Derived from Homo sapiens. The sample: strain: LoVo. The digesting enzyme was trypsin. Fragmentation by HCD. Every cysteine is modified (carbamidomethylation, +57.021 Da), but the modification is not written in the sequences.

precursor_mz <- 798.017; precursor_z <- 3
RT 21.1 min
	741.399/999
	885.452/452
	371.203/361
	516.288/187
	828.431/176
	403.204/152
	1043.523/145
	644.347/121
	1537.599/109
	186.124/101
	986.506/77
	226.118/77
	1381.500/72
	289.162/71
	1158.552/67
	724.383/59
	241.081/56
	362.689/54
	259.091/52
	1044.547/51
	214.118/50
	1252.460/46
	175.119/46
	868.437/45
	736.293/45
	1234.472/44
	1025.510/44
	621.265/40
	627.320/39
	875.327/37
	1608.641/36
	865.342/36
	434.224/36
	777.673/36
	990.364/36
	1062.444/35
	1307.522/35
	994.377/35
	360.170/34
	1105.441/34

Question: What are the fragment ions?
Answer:
175.119	y1+
289.162	y2+
403.204	y3+
516.288	y4+
644.347	y5+
741.399	y6+
371.203	y6++
828.431	y7+
885.452	y8+
986.506	y9+
1043.523	y10+
1158.552	y11+
360.170	b3+
1105.441	b9+
627.320	y5-NH3+
362.689	y6-NH3++
868.437	y8-NH3+
434.224	y8-H2O++
1025.510	y10-H2O+
226.118	int PQ
241.081	int EE-H2O
259.091	int EE

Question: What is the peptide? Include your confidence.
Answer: (carb)-GMKDDKEEEEDGTGSPQLNNR
How sure: 0.99

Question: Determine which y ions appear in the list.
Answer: y1, y2, y3, y4, y5, y6, y7, y8, y9, y10 and y11.

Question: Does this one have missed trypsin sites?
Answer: 2, C-terminal to K3 and K6.

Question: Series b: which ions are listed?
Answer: b3 and b9.